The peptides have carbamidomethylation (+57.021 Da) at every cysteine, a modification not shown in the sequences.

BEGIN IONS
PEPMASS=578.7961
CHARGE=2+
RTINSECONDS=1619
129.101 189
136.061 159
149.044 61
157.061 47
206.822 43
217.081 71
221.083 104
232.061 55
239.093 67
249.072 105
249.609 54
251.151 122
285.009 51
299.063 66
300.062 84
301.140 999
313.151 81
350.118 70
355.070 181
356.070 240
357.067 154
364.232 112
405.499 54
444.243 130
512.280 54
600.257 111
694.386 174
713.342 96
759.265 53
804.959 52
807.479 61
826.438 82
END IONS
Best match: SDKIIHLTDD, confident, 99%
Modifications: none
Formula: C49H81N13O19
Monoisotopic mass: 1155.5772 Da
Intensity explained: 27%
Cleavages seen: 7 of 9
Order taken from the database: S1-K3
Fragment ions: y2 (249.07); b3-H2O (313.15); y3 (350.12); internal IIH (364.23); b4 (444.24); b9^2 (512.28); y5 (600.26); b6 (694.39); y6 (713.34); b7 (807.48); y7 (826.44)

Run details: The proteins were cleaved with trypsin. Instrument: Orbitrap Fusion Lumos (fragmentation by HCD).